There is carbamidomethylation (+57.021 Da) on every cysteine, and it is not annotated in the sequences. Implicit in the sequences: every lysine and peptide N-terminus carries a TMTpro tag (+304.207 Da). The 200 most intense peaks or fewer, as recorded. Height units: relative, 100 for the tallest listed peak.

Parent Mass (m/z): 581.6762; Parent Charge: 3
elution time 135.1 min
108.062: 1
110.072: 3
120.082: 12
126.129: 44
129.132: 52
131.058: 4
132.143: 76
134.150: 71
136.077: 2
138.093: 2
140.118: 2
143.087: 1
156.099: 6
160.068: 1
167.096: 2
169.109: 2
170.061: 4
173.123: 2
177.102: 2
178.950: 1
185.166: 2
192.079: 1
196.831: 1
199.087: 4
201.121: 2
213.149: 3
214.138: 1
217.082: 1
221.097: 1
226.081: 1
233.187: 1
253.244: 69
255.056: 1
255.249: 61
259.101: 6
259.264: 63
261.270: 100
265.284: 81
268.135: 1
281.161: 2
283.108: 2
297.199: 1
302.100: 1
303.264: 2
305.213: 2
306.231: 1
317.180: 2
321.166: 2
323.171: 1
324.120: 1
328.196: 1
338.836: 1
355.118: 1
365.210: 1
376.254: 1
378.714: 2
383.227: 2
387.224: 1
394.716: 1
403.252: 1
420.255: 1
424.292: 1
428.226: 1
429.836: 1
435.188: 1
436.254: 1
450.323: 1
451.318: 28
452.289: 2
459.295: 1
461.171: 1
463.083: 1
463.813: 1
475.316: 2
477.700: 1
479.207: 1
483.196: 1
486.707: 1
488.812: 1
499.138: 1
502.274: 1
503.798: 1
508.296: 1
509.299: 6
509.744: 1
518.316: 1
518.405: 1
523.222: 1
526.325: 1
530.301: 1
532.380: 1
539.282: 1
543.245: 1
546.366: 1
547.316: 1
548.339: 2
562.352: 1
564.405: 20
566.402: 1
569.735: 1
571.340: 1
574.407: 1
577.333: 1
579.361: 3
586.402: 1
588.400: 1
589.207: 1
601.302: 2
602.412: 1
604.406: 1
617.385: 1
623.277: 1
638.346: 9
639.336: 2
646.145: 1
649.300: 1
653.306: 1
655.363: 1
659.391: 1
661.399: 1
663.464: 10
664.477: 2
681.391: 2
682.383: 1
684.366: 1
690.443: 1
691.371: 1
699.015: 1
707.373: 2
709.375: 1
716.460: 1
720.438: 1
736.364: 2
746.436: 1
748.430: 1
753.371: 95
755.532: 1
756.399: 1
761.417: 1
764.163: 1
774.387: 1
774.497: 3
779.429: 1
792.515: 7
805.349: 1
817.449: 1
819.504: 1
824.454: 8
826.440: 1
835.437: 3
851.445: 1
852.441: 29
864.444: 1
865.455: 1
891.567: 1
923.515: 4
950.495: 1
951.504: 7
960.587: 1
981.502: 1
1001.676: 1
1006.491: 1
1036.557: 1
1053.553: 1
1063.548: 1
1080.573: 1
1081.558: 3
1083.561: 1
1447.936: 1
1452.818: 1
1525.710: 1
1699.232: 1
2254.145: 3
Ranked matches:
  FGEDVVEVIK, almost certain, 99%
Mods: only the fixed ones
Theoretical neutral mass: 1742.0111 Da
Intensity explained: 46%
Bonds covered: 9 of 9
Observed mass: 1742.007 Da
Assigned peaks:
753.371 b4
132.143 reporter ion
134.150 reporter ion
129.132 reporter ion
126.129 reporter ion
852.441 b5
451.318 y1
564.405 y2
120.082 imm. F
663.464 y3
638.346 b3
792.515 y4
951.504 b6
509.299 b2
923.515 a6
774.497 y4-H2O
305.213 cleaved tag
452.289 b1
424.292 a1
891.567 y5

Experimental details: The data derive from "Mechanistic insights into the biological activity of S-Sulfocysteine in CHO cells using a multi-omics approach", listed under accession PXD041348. The biological source of the sample is Cricetulus griseus. The digest was prepared with trypsin. Acquisition instrument: timsTOF Pro.